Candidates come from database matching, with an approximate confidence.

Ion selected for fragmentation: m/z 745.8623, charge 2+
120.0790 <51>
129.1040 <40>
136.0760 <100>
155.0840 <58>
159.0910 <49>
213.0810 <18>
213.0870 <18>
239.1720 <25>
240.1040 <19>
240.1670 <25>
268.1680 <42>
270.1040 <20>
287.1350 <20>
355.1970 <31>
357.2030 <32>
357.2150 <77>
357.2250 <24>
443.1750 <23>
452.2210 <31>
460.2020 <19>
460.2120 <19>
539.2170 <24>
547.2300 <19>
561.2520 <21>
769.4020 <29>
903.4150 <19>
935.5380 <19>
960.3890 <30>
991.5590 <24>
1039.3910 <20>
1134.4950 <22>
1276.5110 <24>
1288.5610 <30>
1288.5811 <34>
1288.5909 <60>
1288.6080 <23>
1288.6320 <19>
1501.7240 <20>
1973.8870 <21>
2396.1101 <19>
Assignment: IDGPLSWYSDPGLA
Match confidence: low
Measured neutral mass: 1489.710 Da
Identified fragments:
120.0790 <51> [none]
129.1040 <40> [none]
136.0760 <100> [imm Y]
155.0840 <58> [none]
159.0910 <49> [imm W]
213.0810 <18> [none]
213.0870 <18> [none]
239.1720 <25> [none]
240.1040 <19> [none]
240.1670 <25> [none]
268.1680 <42> [int GPL]
270.1040 <20> [int DGP]
287.1350 <20> [none]
355.1970 <31> [int GPLS]
357.2030 <32> [none]
357.2150 <77> [y4]
357.2250 <24> [none]
443.1750 <23> [none]
452.2210 <31> [none]
460.2020 <19> [none]
460.2120 <19> [none]
539.2170 <24> [none]
547.2300 <19> [none]
561.2520 <21> [none]
769.4020 <29> [b7]
903.4150 <19> [none]
935.5380 <19> [none]
960.3890 <30> [none]
991.5590 <24> [none]
1039.3910 <20> [none]
1134.4950 <22> [b10]
1276.5110 <24> [none]
1288.5610 <30> [none]
1288.5811 <34> [b12]
1288.5909 <60> [none]
1288.6080 <23> [none]
1288.6320 <19> [none]
1501.7240 <20> [none]
1973.8870 <21> [none]
2396.1101 <19> [none]

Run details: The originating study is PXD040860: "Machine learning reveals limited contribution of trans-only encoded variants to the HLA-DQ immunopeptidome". Sample from Homo sapiens. Digestion protocol: none (no protease). Measurements were performed with TripleTOF 5600 as the instrument.